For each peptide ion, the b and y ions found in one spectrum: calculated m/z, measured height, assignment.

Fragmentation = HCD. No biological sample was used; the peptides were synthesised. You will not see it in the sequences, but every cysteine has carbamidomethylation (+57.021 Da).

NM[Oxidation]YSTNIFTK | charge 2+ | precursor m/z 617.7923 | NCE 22
147.113 = 10 y1
248.160 = 16 y2
262.086 = 100 b2
395.229 = 30 y3
425.149 = 19 b3
508.313 = 6 y4
512.181 = 6 b4
560.771 = 23 y9++
622.356 = 10 y5
723.404 = 17 y6
727.272 = 2 b6
810.436 = 53 y7
840.356 = 7 b7
973.499 = 100 y8
987.424 = 2 b8
1088.472 = 1 b9
1120.534 = 6 y9

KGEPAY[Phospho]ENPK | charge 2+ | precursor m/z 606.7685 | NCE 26
186.124 = 5 b2
244.166 = 25 y2
315.166 = 52 b3
358.208 = 5 y3
449.689 = 16 y7++
485.189 = 3 b8++
801.318 = 3 y6
855.328 = 5 b7
898.371 = 100 y7
969.371 = 48 b8
1027.413 = 5 y8
1084.435 = 55 y9

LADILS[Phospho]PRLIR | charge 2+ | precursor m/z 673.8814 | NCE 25
175.119 = 44 y1
185.128 = 6 b2
288.203 = 14 y2
300.155 = 22 b3
327.724 = 25 y5++
401.287 = 8 y3
411.223 = 39 y6++
413.239 = 25 b4
467.765 = 8 y7++
524.307 = 43 y8++
526.324 = 13 b5
581.821 = 53 y9++
617.339 = 15 y10++
654.441 = 100 y5
821.439 = 42 y6
934.523 = 28 y7
946.476 = 6 b8
1059.560 = 6 b9
1162.634 = 4 y9
1172.644 = 22 b10

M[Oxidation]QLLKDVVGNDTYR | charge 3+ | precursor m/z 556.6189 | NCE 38
175.119 = 28 y1
276.101 = 19 b2
338.182 = 11 y2
373.199 = 8 b6++
389.185 = 24 b3
422.733 = 2 b7++
439.230 = 38 y3
502.269 = 8 b4
554.257 = 17 y4
583.794 = 4 y10++
630.364 = 2 b5
640.336 = 2 y11++
668.300 = 19 y5
725.321 = 100 y6
745.391 = 18 b6
824.390 = 31 y7
844.460 = 9 b7
923.458 = 8 y8
1038.485 = 13 y9
1166.580 = 3 y10

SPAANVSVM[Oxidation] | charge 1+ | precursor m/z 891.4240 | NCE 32
166.053 = 46 y1
185.092 = 16 b2
256.129 = 45 b3
265.122 = 30 y2
327.166 = 46 b4
352.154 = 21 y3
441.209 = 95 b5
451.222 = 12 y4
540.278 = 100 b6
565.265 = 6 y5
627.310 = 22 b7
636.302 = 3 y6
726.378 = 10 b8
804.392 = 2 y8

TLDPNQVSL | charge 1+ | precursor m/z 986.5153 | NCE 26
330.166 = 3 b3
446.261 = 4 y4
541.262 = 6 b5
560.304 = 1 y5
657.357 = 65 y6
669.320 = 37 b6
768.389 = 100 b7
772.384 = 20 y7
855.421 = 17 b8

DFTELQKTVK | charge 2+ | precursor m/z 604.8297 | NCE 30
147.113 = 36 y1
246.181 = 12 y2
263.103 = 52 b2
347.229 = 16 y3
358.737 = 4 y6++
364.150 = 20 b3
423.258 = 7 y7++
473.782 = 78 y8++
475.324 = 19 y4
493.193 = 12 b4
547.316 = 38 y9++
603.382 = 33 y5
606.277 = 9 b5
716.466 = 62 y6
734.336 = 4 b6
845.509 = 60 y7
862.430 = 2 b7
946.557 = 100 y8
963.478 = 15 b8
1062.547 = 6 b9

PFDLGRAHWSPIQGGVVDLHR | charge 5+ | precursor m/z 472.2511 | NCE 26
156.593 = 1 y2++
175.119 = 17 y1
213.135 = 15 y3++
245.128 = 4 b2
270.648 = 7 y4++
312.178 = 24 y2
320.182 = 35 y5++
327.514 = 4 y9+++
360.155 = 8 b3
360.851 = 8 b9+++
369.716 = 7 y6++
389.861 = 43 b10+++
397.560 = 20 y11+++
398.227 = 15 y7++
422.212 = 65 b11+++
425.262 = 31 y3
426.738 = 54 y8++
447.733 = 31 b8++
459.907 = 6 b12+++
473.239 = 6 b4
490.767 = 22 y9++
502.593 = 8 b13+++
521.600 = 14 b14+++
540.289 = 89 y4
540.607 = 8 b15+++
540.772 = 17 b9++
547.309 = 5 y10++
584.288 = 100 b10++
595.836 = 21 y11++
632.815 = 20 b11++
639.357 = 69 y5
689.357 = 33 b12++
738.426 = 4 y6
753.386 = 5 b13++
757.399 = 3 b7
795.447 = 9 y7
810.408 = 15 b15++
852.469 = 16 y8
894.458 = 7 b8
980.527 = 6 y9
1080.537 = 2 b9
1167.569 = 1 b10

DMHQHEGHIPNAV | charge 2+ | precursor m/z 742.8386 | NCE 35
118.086 = 3 y1
189.123 = 5 y2
303.166 = 14 y3
384.134 = 30 b3
400.219 = 93 y4
486.691 = 54 b8++
512.192 = 28 b4
513.303 = 6 y5
543.233 = 16 b9++
591.759 = 2 b10++
648.781 = 11 b11++
649.251 = 22 b5
684.299 = 7 b12++
707.383 = 2 y7
778.294 = 31 b6
835.315 = 26 b7
972.374 = 100 b8
1085.458 = 36 b9

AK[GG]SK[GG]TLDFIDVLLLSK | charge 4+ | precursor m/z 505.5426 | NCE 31
147.113 = 13 y1
230.660 = 7 y4++
234.145 = 53 y2
287.202 = 8 y5++
314.182 = 16 b2
322.180 = 2 b4++
336.736 = 3 y6++
347.229 = 61 y3
401.214 = 5 b3
429.246 = 3 b6++
450.792 = 1 y8++
460.313 = 100 y4
486.759 = 17 b7++
560.293 = 45 b8++
573.397 = 64 y5
616.835 = 13 b9++
643.352 = 6 b4
672.465 = 22 y6
674.349 = 67 b10++
723.883 = 28 b11++
744.400 = 6 b5
780.425 = 4 b12++
787.492 = 68 y7
857.484 = 13 b6
900.576 = 4 y8
972.511 = 14 b7
1119.579 = 7 b8
1162.672 = 2 y10
1232.663 = 2 b9
1347.690 = 3 b10